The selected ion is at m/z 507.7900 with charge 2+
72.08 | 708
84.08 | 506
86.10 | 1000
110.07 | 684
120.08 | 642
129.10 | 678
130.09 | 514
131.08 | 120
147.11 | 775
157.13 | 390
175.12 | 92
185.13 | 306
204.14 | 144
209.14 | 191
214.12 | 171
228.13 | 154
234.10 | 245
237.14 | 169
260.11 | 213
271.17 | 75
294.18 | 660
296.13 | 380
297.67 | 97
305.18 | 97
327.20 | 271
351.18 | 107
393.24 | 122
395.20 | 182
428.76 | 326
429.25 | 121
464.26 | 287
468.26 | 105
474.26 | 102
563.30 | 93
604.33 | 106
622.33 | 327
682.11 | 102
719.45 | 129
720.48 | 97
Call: GTHVNIVFK (confidence 99%)
Chemical formula: C47H75N13O12; Theoretical neutral mass: 1013.5658 Da; Precursor mass error: -0.4 ppm; Share of listed intensity explained: 80%; Backbone bonds with an ion: 6 of 8; Source protein: Glucose-6-phosphate 1-dehydrogenase (zwf, O54537); Position in protein: 345-353; Species: Streptococcus pneumoniae; Measured neutral mass: 1013.565 Da
Explained peaks:
* 86.10 = Imm-L/I
* 147.11 = y1
* 72.08 = Imm-V
* 110.07 = Imm-H
* 129.10 = y1-H2O
* 294.18 = y2
* 120.08 = Imm-F
* 130.09 = y1-NH3
* 84.08 = Imm-K-NH3
* 296.13 = b3
* 622.33 = b6
* 428.76 = y7(2+)
* 464.26 = internal-HVNI
* 327.20 = internal-VNI
* 209.14 = internal-HV-CO
* 395.20 = b4
* 214.12 = internal-VN
* 237.14 = internal-HV
* 228.13 = internal-NI
* 719.45 = y6
* 393.24 = y3
* 131.08 = a2
* 351.18 = internal-HVN
* 604.33 = b6-H2O

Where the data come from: Organisms in this study: Streptococcus pneumoniae TIGR4 and Streptococcus pneumoniae D39. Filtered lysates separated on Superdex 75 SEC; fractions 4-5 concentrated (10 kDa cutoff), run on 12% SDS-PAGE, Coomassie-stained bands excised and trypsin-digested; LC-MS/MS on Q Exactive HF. The sample: strain: TIGR4; genotype: wild type; material: cell lysate; extract: size-exclusion fractions 4-5, >10 kDa, SDS-PAGE band. The sample was digested using trypsin. The measurements were made on Q Exactive HF.